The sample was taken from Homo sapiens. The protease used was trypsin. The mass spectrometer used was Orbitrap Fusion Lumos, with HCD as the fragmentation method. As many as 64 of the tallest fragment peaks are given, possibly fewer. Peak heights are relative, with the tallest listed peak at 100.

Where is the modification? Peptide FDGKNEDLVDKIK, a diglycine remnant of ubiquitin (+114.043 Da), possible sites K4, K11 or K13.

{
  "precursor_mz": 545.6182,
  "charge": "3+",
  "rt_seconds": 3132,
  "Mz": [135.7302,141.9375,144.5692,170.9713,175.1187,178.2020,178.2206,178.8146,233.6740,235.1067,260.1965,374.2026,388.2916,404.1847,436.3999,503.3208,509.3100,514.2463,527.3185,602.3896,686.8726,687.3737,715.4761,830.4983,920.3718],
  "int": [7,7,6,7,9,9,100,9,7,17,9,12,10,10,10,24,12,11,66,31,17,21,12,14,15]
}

Result: site K4, FDGK[+114.0429]NEDLVDKIK. Supporting ion data: y4 at 503.3208, y5 at 602.3896 and b7 at 920.3718. Fit: K4, not K11. The assignment to K4 agrees with y4 at 503.3208, y5 at 602.3896 and b7 at 920.3718, while the assignment to K13 does not.

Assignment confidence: 99%
Fragment annotation: 235.1067: a2; 260.1965: y2; 388.2916: y3; 503.3208: y4; 602.3896: y5; 686.8726: y11²⁺; 687.3737: y11²⁺ iso1; 715.4761: y6; 830.4983: y7; 920.3718: b7